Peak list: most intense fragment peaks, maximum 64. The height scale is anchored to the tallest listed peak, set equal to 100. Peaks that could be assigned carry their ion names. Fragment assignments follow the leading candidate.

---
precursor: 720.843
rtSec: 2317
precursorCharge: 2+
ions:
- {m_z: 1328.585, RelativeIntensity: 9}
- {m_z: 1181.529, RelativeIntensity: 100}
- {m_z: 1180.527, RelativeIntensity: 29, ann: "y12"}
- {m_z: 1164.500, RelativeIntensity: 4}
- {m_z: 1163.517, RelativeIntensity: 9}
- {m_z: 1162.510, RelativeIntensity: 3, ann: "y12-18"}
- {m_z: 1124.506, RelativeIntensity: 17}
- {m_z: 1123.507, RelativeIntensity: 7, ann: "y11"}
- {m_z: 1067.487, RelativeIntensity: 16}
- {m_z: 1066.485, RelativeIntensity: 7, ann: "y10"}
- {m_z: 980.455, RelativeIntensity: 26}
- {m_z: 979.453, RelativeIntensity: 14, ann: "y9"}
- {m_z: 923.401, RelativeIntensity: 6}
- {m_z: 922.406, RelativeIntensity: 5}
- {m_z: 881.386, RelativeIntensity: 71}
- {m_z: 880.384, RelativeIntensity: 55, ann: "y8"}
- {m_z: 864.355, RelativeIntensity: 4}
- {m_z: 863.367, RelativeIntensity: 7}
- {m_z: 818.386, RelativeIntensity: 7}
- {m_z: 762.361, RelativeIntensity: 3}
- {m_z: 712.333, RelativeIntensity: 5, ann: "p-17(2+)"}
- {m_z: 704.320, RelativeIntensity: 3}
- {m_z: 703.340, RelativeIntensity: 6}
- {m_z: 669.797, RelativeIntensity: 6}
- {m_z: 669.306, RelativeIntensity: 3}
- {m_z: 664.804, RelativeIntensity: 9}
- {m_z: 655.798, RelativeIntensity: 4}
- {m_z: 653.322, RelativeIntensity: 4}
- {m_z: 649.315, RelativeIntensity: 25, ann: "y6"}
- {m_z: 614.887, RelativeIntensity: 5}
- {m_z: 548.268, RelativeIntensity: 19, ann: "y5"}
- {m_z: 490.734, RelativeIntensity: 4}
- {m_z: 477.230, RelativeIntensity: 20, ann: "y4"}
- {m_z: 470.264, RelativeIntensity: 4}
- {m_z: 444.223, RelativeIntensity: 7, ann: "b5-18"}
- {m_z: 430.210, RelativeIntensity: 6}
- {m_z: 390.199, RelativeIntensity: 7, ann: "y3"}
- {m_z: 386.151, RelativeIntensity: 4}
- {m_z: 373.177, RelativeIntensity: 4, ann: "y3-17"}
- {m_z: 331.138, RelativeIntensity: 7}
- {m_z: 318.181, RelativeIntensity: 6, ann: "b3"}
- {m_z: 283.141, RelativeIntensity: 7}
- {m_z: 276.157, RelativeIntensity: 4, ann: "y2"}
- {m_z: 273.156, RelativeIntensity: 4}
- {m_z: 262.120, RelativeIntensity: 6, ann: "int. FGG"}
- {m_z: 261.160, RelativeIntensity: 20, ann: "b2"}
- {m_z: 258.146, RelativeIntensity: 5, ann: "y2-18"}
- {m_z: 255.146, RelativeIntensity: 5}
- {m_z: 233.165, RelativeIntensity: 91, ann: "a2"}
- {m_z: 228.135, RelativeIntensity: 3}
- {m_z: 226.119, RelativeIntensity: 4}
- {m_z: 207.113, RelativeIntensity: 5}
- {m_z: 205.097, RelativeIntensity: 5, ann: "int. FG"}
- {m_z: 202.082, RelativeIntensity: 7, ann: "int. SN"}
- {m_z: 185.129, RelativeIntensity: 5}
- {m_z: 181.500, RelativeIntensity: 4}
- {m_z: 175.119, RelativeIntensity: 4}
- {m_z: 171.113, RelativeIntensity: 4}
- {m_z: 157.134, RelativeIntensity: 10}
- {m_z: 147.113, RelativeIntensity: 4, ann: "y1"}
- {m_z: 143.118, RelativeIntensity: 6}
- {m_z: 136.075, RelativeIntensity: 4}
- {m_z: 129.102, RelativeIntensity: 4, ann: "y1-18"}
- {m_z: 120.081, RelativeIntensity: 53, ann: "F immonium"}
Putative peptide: LFGGSVC(+57.02)ATASNEK
Confidence in the match: firm
Formula: C60H97N17O22S; Theoretical neutral mass: 1439.6715 Da; Explained intensity: 49%; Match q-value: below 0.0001

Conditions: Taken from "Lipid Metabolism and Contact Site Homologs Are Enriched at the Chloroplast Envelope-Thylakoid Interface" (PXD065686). Organism(s): Lathyrus oleraceus. Sample conditions: material: chloroplast membrane fraction; extract: sucrose gradient membrane fraction, in-gel tryptic digest. Digestion was done with trypsin. Acquisition was done on Orbitrap Eclipse.